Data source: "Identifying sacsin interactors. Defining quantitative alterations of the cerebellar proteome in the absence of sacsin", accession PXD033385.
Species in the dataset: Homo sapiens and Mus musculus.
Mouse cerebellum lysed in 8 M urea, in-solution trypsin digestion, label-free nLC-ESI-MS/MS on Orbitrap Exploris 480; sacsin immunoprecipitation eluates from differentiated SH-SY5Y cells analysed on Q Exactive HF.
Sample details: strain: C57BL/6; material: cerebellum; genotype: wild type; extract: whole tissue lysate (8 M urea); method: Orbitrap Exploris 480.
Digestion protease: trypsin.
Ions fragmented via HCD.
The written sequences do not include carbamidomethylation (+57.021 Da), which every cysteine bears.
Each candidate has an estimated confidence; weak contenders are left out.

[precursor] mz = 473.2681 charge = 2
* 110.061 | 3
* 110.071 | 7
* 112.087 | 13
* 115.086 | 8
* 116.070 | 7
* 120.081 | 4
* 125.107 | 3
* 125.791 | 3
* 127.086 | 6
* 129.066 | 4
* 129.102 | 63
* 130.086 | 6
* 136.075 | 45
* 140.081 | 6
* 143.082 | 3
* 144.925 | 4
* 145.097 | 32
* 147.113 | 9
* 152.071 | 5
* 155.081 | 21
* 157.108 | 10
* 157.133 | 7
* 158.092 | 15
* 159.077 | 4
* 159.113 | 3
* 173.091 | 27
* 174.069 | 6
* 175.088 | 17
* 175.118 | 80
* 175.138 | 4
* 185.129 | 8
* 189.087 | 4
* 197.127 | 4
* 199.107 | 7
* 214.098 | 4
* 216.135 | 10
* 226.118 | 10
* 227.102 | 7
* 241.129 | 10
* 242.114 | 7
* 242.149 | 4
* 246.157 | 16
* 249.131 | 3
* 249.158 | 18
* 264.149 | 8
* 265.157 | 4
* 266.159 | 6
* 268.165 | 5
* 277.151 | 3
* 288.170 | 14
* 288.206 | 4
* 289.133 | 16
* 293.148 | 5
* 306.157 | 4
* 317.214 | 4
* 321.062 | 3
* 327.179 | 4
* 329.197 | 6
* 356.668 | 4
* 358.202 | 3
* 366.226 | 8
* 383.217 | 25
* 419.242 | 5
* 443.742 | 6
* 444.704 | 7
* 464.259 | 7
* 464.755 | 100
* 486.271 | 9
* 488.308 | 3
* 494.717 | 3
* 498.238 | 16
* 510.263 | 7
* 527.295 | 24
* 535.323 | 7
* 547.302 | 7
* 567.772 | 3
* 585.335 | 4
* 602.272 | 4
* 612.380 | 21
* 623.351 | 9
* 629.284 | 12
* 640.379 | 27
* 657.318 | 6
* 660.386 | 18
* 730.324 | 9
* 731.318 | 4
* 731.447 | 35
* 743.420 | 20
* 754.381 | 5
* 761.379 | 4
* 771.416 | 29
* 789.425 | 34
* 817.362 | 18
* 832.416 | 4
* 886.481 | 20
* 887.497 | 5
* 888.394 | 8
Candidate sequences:
1. REIQIMR | 50%
2. RELQIMR | 50%
These differ only by I and L, which have the same mass.
Labelled peaks for the leading candidate: 112.087 [Imm-R-NH3]; 157.108 [y(1)-H2O]; 158.092 [y(1)-NH3]; 175.118 [y(1)]; 264.149 [b(4)²⁺]; 289.133 [y(2)-NH3]; 306.157 [y(2)]; 419.242 [y(3)]; 464.259 [precursor-H2O²⁺]; 464.755 [precursor-NH3²⁺]; 486.271 [internal IQIM]; 510.263 [b(4)-NH3]; 527.295 [b(4)]; 547.302 [y(4)]; 612.380 [a(5)]; 623.351 [b(5)-NH3]; 640.379 [b(5)]; 660.386 [y(5)]; 743.420 [a(6)]; 754.381 [b(6)-NH3]; 771.416 [b(6)]; 789.425 [y(6)]